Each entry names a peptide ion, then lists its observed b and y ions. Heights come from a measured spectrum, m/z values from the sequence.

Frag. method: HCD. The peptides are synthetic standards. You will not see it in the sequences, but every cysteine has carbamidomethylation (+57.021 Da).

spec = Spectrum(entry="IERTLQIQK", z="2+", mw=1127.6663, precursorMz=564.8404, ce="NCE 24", peak_list=[(147.113, 53, "y1"), (243.134, 3, "b2"), (275.171, 42, "y2"), (371.216, 21, "b6++"), (388.255, 25, "y3"), (399.235, 5, "b3"), (427.758, 13, "b7++"), (443.777, 32, "y7++"), (491.788, 35, "b8++"), (516.314, 8, "y4"), (613.367, 19, "b5"), (730.446, 5, "y6"), (741.425, 65, "b6"), (854.509, 100, "b7"), (982.568, 92, "b8")])

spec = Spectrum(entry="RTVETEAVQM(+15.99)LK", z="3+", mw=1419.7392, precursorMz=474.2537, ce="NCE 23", peak_list=[(147.113, 11, "y1"), (243.637, 4, "b4++"), (258.156, 3, "b2"), (260.197, 6, "y2"), (268.149, 4, "y4++"), (294.161, 5, "b5++"), (317.683, 24, "y5++"), (353.202, 20, "y6++"), (357.224, 19, "b3"), (358.682, 10, "b6++"), (394.201, 23, "b7++"), (407.232, 18, "y3"), (417.723, 4, "y7++"), (443.735, 5, "b8++"), (486.267, 63, "b4"), (507.764, 2, "b9++"), (535.291, 99, "y4"), (581.282, 7, "b10++"), (587.315, 55, "b5"), (634.359, 82, "y5"), (705.396, 100, "y6"), (716.357, 99, "b6"), (787.394, 78, "b7"), (834.439, 17, "y7"), (886.463, 6, "b8"), (935.487, 5, "y8")])

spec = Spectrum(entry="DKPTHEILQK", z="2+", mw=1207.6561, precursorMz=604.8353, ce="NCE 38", peak_list=[(147.113, 79, "y1"), (244.129, 30, "b2"), (275.171, 28, "y2"), (341.182, 4, "b3"), (354.669, 13, "b6++"), (384.224, 45, "y6++"), (388.255, 26, "y3"), (434.748, 16, "y7++"), (467.753, 4, "b8++"), (483.274, 72, "y8++"), (501.340, 29, "y4"), (547.322, 14, "y9++"), (579.289, 32, "b5"), (630.382, 34, "y5"), (708.331, 15, "b6"), (767.441, 54, "y6"), (821.415, 27, "b7"), (868.489, 36, "y7"), (934.499, 15, "b8"), (965.541, 100, "y8"), (1062.558, 6, "b9")])

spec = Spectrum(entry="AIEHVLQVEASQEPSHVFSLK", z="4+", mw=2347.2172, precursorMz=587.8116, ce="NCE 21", peak_list=[(147.113, 1, "y1"), (185.128, 5, "b2"), (260.197, 1, "y2"), (314.171, 1, "b3"), (332.195, 3, "b6++"), (347.229, 1, "y3"), (365.716, 1, "y6++"), (391.208, 1, "y10+++"), (396.224, 39, "b7++"), (420.219, 3, "y11+++"), (443.898, 3, "y12+++"), (445.758, 22, "b8++"), (451.230, 1, "b4"), (457.758, 6, "y8++"), (486.912, 3, "y13+++"), (494.297, 1, "y4"), (510.280, 25, "b9++"), (519.935, 13, "y14+++"), (522.280, 5, "y9++"), (545.798, 7, "b10++"), (550.298, 6, "b5"), (562.621, 4, "y15+++"), (586.309, 8, "y10++"), (589.314, 3, "b11++"), (593.366, 1, "y5"), (600.316, 1, "y16+++"), (629.825, 42, "y11++"), (663.382, 14, "b6"), (665.344, 100, "y12++"), (679.025, 1, "y18+++"), (722.039, 13, "y19+++"), (729.865, 79, "y13++"), (759.734, 2, "y20+++"), (779.399, 44, "y14++"), (791.441, 38, "b7"), (817.457, 1, "y7"), (843.428, 2, "y15++"), (890.509, 15, "b8"), (899.970, 1, "y16++"), (914.509, 8, "y8"), (949.505, 1, "y17++"), (1019.552, 2, "b9"), (1043.552, 1, "y9"), (1090.589, 1, "b10"), (1177.621, 1, "b11")])

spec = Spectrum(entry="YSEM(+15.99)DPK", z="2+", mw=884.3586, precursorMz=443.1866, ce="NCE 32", peak_list=[(147.113, 13, "y1"), (244.166, 100, "y2"), (251.103, 6, "b2"), (359.193, 2, "y3"), (380.145, 2, "b3"), (506.228, 5, "y4"), (527.181, 1, "b4"), (635.271, 10, "y5"), (642.208, 3, "b5"), (722.303, 30, "y6")])

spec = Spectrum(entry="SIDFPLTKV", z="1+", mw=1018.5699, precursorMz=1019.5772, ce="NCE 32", peak_list=[(201.123, 14, "b2"), (246.181, 18, "y2"), (316.150, 68, "b3"), (347.229, 30, "y3"), (460.313, 5, "y4"), (463.219, 17, "b4"), (557.366, 100, "y5"), (560.271, 22, "b5"), (673.356, 8, "b6"), (704.434, 39, "y6"), (774.403, 8, "b7"), (819.461, 8, "y7"), (902.498, 2, "b8")])